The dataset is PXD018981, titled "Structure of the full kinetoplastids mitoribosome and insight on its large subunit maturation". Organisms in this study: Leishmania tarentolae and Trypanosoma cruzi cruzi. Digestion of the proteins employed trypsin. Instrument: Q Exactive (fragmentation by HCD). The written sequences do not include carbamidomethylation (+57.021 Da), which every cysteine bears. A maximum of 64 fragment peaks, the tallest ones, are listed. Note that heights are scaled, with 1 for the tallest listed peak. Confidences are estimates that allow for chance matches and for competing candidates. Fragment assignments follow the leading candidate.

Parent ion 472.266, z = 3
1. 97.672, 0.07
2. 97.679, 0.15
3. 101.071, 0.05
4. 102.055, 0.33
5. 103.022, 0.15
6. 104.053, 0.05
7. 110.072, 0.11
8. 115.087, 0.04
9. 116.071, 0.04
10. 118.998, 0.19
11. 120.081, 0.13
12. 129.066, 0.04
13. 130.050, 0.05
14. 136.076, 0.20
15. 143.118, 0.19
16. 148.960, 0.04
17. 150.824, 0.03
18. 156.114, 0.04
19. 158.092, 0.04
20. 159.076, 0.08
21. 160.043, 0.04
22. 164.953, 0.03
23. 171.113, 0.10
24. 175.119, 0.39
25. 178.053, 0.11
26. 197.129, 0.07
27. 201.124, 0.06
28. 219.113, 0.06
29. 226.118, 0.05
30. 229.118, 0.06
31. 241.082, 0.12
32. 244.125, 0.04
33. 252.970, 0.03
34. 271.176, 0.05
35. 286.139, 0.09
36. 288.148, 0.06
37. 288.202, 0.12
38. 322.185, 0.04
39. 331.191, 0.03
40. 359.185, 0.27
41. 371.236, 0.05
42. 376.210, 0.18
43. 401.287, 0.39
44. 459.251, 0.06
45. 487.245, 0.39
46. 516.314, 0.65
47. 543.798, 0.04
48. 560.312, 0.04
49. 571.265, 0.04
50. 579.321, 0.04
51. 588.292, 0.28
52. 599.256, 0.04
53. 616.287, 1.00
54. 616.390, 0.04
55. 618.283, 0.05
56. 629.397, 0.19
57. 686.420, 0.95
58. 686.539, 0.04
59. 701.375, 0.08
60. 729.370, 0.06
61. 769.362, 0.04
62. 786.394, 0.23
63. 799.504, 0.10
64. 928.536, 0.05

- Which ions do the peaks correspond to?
  y_1	175.12
y_2	288.20
y_3	401.29
y_4	516.31
y_5	629.40
y_6	686.42
y_7	799.50
b_2	288.15
b_3	359.19
b_4	487.25
b_4(2+)	244.13
b_5	616.29
b_6	729.37
b_7	786.39
y_1-NH3	158.09
y_2-NH3	271.18
b_5-NH3	599.26
b_7-NH3	769.36
a_3	331.19
a_4	459.25
a_5	588.29
a_6	701.38
internal LG-CO	143.12
internal LG	171.11
internal LD-CO	201.12
internal LD	229.12
internal GLD	286.14
immonium Q	101.07
immonium E	102.06
immonium M	104.05

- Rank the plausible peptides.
  RMAQELGLDLIR
Match probability: 99%
Alternatives: none

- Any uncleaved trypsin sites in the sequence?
  1 in total, after R1.

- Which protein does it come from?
  Uncharacterized protein (LtaPh_1912651, A0A640KEC3, Leishmania tarentolae), residues 562 to 573.